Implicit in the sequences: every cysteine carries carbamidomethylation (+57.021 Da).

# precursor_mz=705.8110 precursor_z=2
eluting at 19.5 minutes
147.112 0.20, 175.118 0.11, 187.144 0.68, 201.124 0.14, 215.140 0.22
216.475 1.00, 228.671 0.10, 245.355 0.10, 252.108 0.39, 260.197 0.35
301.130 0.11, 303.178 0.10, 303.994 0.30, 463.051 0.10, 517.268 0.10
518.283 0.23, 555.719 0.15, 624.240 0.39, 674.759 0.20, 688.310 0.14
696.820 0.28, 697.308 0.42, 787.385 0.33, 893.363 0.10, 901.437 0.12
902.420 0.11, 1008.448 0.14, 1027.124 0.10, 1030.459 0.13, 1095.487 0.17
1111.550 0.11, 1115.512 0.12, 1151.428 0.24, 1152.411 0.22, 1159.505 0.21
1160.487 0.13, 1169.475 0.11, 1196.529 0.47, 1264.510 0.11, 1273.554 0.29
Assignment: HNEENPGDEEIK (99%)
Mods: none
Elemental formula: C57H87N17O25
Calculated mass: 1409.6059 Da
Protein: Transcriptional regulator ATRX (ATRX, A0AAA9TT27)
Location: 1353-1364
Neutral mass: 1409.607 Da
Order not shown by the fragments: P6-D8
Explained peaks:
y1: 147.112
b2: 252.108
y2: 260.197
y4: 518.283
b5: 624.240
p-NH3 2+: 697.308
y7: 787.385
y8: 901.437
y9: 1030.459
b10: 1151.428
y10: 1159.505
b11: 1264.510
y11: 1273.554

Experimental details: The sample under study is from Bos taurus. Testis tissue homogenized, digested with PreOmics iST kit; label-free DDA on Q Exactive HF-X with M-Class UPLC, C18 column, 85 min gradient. Experimental condition: material: testes parenchyma. Proteolysis was carried out with trypsin. Frag. method: HCD.